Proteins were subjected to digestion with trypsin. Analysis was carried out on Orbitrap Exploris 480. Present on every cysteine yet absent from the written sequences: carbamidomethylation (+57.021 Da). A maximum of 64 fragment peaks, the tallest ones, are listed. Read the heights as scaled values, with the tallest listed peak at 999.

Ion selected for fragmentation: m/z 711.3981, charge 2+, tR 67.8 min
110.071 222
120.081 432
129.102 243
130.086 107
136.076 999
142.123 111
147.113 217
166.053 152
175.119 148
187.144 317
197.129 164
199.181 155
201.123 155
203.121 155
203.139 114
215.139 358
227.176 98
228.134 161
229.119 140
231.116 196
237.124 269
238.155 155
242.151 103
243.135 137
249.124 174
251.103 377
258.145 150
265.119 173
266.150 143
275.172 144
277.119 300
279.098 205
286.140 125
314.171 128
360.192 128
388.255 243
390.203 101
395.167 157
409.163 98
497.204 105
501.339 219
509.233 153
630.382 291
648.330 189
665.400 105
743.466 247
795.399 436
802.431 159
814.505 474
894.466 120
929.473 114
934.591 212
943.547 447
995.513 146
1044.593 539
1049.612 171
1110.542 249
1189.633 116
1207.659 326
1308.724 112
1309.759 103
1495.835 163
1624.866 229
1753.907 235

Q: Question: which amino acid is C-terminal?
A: K, lysine.

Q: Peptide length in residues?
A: The peptide has 12 residues.

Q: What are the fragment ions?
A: 147.113 (y1 +K), 275.172 (y2 +Q), 388.255 (y3 +L), 501.339 (y4 +I), 630.382 (y5 +E), 743.466 (y6 +I), 814.505 (y7 +A), 943.547 (y8 +E), 1044.593 (y9 +T), 1207.659 (y10 +Y), 215.139 (b2 +LT), 129.102 (y1-H2O), 130.086 (y1-NH3), 258.145 (y2-NH3), 197.129 (b2-H2O), 360.192 (b3-H2O), 187.144 (a2), 199.181 (int. IL-CO), 227.176 (int. IL), 237.124 (int. TY-CO), 242.151 (int. LQ), 243.135 (int. IE), 265.119 (int. TY), 314.171 (int. EAI), 136.076 (immonium Y)

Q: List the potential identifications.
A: LTYTEAIEILQK 0.99

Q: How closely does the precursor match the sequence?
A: m/z calculated: 711.3979. Resulting error: +0.2 ppm.